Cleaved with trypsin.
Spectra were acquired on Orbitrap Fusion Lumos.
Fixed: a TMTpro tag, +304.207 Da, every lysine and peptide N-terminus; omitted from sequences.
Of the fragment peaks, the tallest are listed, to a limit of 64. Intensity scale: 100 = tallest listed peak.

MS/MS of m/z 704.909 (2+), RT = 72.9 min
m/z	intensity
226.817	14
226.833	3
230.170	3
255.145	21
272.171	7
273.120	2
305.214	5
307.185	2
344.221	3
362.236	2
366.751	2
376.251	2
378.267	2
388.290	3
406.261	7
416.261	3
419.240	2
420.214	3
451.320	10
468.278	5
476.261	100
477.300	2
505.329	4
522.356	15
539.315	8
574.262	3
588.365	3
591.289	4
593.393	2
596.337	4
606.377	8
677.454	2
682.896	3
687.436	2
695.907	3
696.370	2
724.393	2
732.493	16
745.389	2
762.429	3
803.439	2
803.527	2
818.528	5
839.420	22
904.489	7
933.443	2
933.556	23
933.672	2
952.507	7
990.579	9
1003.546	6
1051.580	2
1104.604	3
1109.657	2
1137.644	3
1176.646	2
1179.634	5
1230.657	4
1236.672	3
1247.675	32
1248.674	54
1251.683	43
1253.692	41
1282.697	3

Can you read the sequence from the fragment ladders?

For the precursor at m/z 704.909 in charge state 2+, the neutral mass is 1407.803 Da.

y series read C-terminus first; origin at water plus a proton (19.018):
y2 272.171: +253.153 = a gap, perhaps P + R
y3 419.240: +147.069 = F
y4 476.261: +57.021 = G
y5 591.289: +115.028 = D
y7 803.439: +212.150 = a gap, perhaps L/I + V
y8 904.489: +101.050 = T
y9 1003.546: +99.057 = V
From the last y ion to the intact peptide (MH+): 405.26 = T with the terminal +304.21

With a proton (1.007) as the starting point, the b ladder from the N-terminus reads:
b1 406.261: +405.254 = T with the terminal +304.21
b2 505.329: +99.068 = V
b3 606.377: +101.048 = T
b5 818.528: +212.151 = a gap, perhaps L/I + V
b6 933.556: +115.028 = D
b7 990.579: +57.023 = G
b8 1137.644: +147.065 = F
Between the last b ion and the whole peptide (MH+ - H2O): 253.16 = a gap, perhaps P + R

Reading, N- to C-terminus: TVT[212.151 Da]DGF[253.153 Da] (unresolved stretches are given as masses).

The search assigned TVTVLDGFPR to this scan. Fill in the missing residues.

212.151 Da is VL, whose residues add up to 212.152.
253.153 Da is PR, whose residues add up to 253.154.
The whole peptide comes to 1407.805 Da, against 1407.803 measured.

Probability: 99%
What each peak is: 476.261 y4 | 933.556 b6 | 255.145 y2-17 | 990.579 b7 | 606.377 b3 | 406.261 b1 | 272.171 y2 | 904.489 y8 | 1003.546 y9 | 818.528 b5 | 305.214 cleaved tag | 591.289 y5 | 505.329 b2 | 588.365 b3-18 | 574.262 y5-17 | 695.907 prec-18(2+) | 1137.644 b8 | 1109.657 a8 | 803.439 y7 | 419.240 y3 | 687.436 b4-18 | 378.267 a1